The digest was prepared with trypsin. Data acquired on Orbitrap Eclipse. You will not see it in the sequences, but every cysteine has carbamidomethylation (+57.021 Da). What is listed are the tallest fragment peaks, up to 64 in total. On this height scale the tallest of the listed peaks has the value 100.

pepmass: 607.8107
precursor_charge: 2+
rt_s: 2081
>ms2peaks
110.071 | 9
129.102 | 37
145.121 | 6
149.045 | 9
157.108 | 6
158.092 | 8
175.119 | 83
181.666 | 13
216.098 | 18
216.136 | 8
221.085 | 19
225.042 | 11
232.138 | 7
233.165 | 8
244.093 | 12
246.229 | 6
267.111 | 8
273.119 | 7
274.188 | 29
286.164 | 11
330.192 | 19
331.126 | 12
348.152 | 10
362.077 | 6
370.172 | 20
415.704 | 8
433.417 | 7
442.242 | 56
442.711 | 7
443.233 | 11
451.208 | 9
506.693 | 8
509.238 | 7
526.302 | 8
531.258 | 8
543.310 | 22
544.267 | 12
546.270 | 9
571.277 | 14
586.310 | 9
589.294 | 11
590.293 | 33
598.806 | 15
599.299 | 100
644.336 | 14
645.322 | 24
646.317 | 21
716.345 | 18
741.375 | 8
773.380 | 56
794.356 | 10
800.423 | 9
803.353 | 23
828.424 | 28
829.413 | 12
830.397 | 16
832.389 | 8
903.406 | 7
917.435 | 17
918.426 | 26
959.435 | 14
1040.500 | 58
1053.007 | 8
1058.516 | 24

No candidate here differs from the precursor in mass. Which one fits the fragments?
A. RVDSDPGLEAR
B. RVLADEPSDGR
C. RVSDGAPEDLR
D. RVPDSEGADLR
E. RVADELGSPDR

The answer is RVADELGSPDR, option E. The counts of b and y ions that match are 4 for A, 6 for B, 4 for C, 4 for D and 11 for E.

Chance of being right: 99%
Fragment annotation: 175.12 [y1] | 531.26 [y5] | 644.34 [y6] | 773.38 [y7] | 959.44 [y9] | 1058.52 [y10] | 442.24 [b4] | 571.28 [b5] | 741.38 [b7] | 828.42 [b8] | 1040.50 [b10] | 157.11 [y1-18] | 158.09 [y1-17] | 273.12 [y2-17] | 370.17 [y3-17] | 800.42 [a8] | 598.81 [prec-18^2+] | 599.30 [prec-17^2+]
Probably mixed in: SKGEAGTGDVSNATTHMR, 3+, precursor 606.95. Ions: 216.14 [b2] | 544.27 [y4] | 716.35 [y6] | 803.35 [b9] | 830.40 [y7]